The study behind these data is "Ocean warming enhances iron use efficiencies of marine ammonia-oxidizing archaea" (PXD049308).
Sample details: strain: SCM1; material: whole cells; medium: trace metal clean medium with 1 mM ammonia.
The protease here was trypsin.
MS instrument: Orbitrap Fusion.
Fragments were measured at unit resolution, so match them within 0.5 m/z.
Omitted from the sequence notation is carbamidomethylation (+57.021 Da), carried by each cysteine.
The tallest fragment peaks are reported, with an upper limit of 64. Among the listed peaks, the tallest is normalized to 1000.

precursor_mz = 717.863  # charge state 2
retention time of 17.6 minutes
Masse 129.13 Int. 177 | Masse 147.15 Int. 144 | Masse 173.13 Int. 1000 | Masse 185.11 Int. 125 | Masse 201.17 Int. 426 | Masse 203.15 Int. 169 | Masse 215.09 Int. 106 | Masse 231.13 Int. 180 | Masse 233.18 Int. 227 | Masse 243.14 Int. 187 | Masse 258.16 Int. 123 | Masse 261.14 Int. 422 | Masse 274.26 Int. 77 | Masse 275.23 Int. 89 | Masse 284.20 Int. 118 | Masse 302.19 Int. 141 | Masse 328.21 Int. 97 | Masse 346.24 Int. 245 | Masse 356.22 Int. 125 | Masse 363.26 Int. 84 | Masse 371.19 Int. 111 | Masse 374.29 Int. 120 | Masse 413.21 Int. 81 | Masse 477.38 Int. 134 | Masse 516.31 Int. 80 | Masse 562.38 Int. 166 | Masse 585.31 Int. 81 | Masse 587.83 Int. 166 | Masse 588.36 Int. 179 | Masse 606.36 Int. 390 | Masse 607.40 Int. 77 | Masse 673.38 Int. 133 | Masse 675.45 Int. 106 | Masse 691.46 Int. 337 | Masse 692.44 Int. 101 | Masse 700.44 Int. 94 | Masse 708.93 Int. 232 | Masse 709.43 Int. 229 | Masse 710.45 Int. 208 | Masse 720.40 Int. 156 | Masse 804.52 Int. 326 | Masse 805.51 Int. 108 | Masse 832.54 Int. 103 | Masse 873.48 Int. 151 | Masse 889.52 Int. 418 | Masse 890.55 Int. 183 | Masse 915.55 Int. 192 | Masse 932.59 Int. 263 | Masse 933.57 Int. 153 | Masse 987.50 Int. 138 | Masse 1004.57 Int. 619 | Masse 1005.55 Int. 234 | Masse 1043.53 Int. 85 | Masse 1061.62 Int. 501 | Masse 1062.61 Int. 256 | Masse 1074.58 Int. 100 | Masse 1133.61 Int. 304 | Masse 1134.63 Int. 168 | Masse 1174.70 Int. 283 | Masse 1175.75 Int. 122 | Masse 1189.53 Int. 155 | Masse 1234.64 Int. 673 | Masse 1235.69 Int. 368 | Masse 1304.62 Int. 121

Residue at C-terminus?
Lysine (K).

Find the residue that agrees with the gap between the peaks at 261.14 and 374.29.
Gap 113.15: leucine or isoleucine (L/I), residue mass 113.08.

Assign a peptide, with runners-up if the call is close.
EMIEQIETDAKK (confidence 99%)

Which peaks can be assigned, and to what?
y1-H2O = 129.13, y1 = 147.15, a2 = 233.18, b2-H2O = 243.14, b2 = 261.14, y2 = 275.23, y3-H2O = 328.21, a3 or y3 = 346.24, b3-H2O = 356.22, b3 = 374.29, y5 = 562.38, y10++ = 587.83, y6-H2O = 673.38, y6 = 691.46, y6 M+1 = 692.44, p-H2O++ = 708.93, y7 = 804.52, y7 M+1 = 805.51, b7 = 873.48, y8-NH3 = 915.55, y8 = 932.59, y8 M+1 = 933.57, y9 = 1061.62, y9 M+1 = 1062.61, y10 = 1174.70, y10 M+1 = 1175.75

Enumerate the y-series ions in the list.
y1, y2, y5, y6, y7, y8, y9 and y10.

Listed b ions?
b2, b3 and b7.

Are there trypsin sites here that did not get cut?
Missed cleavages: 1; C-terminal to K11.

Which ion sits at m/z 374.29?
The signal at m/z 374.29 is annotated b3: the first 3 residues (EMI), charge 1+.